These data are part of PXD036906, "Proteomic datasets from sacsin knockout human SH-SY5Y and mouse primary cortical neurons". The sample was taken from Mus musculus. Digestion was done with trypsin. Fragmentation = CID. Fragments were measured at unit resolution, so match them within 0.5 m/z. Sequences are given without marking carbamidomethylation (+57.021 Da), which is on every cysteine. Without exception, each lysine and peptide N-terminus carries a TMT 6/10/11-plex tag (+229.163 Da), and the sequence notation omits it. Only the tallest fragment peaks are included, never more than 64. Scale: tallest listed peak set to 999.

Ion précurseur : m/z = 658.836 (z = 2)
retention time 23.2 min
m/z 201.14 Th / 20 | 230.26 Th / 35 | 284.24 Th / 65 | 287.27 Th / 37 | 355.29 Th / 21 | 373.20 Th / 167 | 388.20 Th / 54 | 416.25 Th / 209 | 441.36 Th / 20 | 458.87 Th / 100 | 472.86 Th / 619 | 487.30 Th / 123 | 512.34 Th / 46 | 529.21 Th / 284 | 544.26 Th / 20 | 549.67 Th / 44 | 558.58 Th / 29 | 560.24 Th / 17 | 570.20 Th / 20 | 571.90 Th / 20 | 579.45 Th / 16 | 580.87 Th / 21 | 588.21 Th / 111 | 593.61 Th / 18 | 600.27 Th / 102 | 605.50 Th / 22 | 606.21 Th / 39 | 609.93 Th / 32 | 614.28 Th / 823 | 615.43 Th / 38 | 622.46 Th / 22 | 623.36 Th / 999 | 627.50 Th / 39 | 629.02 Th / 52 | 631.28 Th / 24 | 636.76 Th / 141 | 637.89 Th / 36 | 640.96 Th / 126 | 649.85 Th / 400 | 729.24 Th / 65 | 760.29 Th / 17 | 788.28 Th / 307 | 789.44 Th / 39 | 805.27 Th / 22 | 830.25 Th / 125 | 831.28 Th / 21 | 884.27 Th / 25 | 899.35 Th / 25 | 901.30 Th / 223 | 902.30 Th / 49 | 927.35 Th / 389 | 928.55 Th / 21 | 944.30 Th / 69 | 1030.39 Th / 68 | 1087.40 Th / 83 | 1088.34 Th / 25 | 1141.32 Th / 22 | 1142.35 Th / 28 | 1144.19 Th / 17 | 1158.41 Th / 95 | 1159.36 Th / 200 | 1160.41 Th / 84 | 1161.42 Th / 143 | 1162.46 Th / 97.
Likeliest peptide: GEATAERPGEA
Match confidence: confident
Mods: only the fixed ones
Chemical formula: C51[13C]4H90N15[15N]O21
Calculated mass: 1315.6571 Da
Intensity explained: 58%
Cleavages seen: 7 of 10
Protein's organism: Mus musculus
Cleavage: one end was not made by the enzyme
Labelled peaks: [(373.20, "y4"), (529.21, "y5"), (729.24, "y7"), (830.25, "y8"), (901.30, "y9"), (1030.39, "y10"), (287.27, "b1"), (416.25, "b2"), (487.30, "b3"), (588.21, "b4"), (788.28, "b6"), (944.30, "b7"), (472.86, "b7^2"), (614.28, "b10^2"), (884.27, "y9-NH3"), (570.20, "b4-H2O"), (927.35, "b7-NH3"), (388.20, "a2"), (631.28, "a5"), (649.85, "p-H2O^2"), (789.44, "b6 M+1"), (831.28, "y8 M+1"), (902.30, "y9 M+1")]